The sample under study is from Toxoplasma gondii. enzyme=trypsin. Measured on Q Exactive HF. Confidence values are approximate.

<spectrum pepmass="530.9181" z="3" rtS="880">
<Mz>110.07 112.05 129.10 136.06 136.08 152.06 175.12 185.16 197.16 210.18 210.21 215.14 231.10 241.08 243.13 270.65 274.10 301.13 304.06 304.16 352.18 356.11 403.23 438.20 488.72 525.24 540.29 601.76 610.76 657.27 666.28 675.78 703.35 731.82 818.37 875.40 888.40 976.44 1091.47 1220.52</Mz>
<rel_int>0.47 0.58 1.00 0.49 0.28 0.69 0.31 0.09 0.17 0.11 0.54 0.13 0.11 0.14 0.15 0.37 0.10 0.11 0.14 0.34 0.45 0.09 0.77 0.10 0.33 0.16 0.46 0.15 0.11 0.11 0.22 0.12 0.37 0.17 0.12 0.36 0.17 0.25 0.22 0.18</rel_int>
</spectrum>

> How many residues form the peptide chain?
Number of residues: 13.

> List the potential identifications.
{"KIEEDTGDYHVER": "almost certain"}

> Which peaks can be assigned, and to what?
* 403.23 = y3
* 110.07 = immonium H
* 540.29 = y4
* 352.18 = y5 2+
* 703.35 = y5
* 270.65 = y4 2+
* 875.40 = y7
* 304.16 = y2
* 488.72 = y8 2+
* 175.12 = y1
* 136.08 = immonium Y
* 976.44 = y8
* 666.28 = y11-H2O 2+
* 1091.47 = y9
* 1220.52 = y10
* 888.40 = b8
* 731.82 = y12 2+
* 525.24 = precursor-NH3 3+
* 243.13 = IE internal
* 601.76 = y10-H2O 2+
* 215.14 = IE-CO internal
* 818.37 = y6
* 301.13 = YH internal
* 610.76 = y10 2+
* 438.20 = y7 2+
* 274.10 = DTG internal

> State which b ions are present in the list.
b8.

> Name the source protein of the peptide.
Multiprotein bridging factor type 1 family transcriptional co-activator, putative (TGME49_278530, A0A125YYC3), residues 61 to 73.

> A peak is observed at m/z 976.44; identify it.
Identity of m/z 976.44: y8 - the last 8 residues (TGDYHVER), charge 1+.

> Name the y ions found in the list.
y1, y2, y3, y4, y5, y6, y7, y8, y9, y10 and y12.